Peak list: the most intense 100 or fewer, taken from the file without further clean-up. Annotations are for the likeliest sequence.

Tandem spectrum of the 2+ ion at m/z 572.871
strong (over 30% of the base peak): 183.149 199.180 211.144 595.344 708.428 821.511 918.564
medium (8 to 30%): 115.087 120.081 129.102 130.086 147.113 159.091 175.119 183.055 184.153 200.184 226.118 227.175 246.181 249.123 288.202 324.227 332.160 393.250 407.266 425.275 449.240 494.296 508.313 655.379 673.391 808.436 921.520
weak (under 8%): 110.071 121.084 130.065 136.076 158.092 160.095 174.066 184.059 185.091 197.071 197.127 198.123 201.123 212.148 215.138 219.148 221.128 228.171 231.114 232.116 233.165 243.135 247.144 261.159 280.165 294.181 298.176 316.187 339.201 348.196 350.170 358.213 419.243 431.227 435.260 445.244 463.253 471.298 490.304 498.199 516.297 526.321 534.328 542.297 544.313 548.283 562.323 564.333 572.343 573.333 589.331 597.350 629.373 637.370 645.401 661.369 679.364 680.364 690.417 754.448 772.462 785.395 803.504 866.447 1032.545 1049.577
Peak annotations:
147.113	y1 +K
246.181	y2 +V
393.250	y3 +F
494.296	y4 +T
595.344	y5 +T
298.176	y5++
708.428	y6 +L
821.511	y7 +L
918.564	y8 +P
227.175	b2 +IL
324.227	b3 +P
129.102	y1-H2O
130.086	y1-NH3
228.171	y2-H2O
690.417	y6-H2O
803.504	y7-H2O
199.180	a2
183.149	int. LP-CO
197.127	int. LT-H2O
211.144	int. LP
215.138	int. LT
219.148	int. FV-CO
221.128	int. TF-CO
231.114	int. TF-H2O
247.144	int. FV
249.123	int. TF
316.187	int. LTT
332.160	int. TTF-H2O
350.170	int. TTF
425.275	int. PLLT
449.240	int. TTFV
463.253	int. LTTF
526.321	int. PLLTT
673.391	int. PLLTTF
120.081	immonium F
121.084	immonium F 13C
184.153	int. LP-CO 13C
200.184	a2 13C
212.148	int. LP 13C
ID: ILPLLTTFVK, probability 0.99
Monoisotopic mass: 1143.7267 Da; Intensity explained: 71%; Bonds covered: 8 of 9; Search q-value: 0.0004; Stretches of unproven order: none

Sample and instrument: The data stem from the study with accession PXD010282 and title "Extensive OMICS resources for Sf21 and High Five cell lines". The study covers Spodoptera frugiperda and Trichoplusia ni. Sample details: strain: Sf21; material: cells; extract: tryptic peptides, high pH reversed-phase prefractionated; method: MaxQuant Andromeda peak list, HCD FTMS. The sample was digested using trypsin. The software merged each recognised isotope cluster into one peak at charge 1.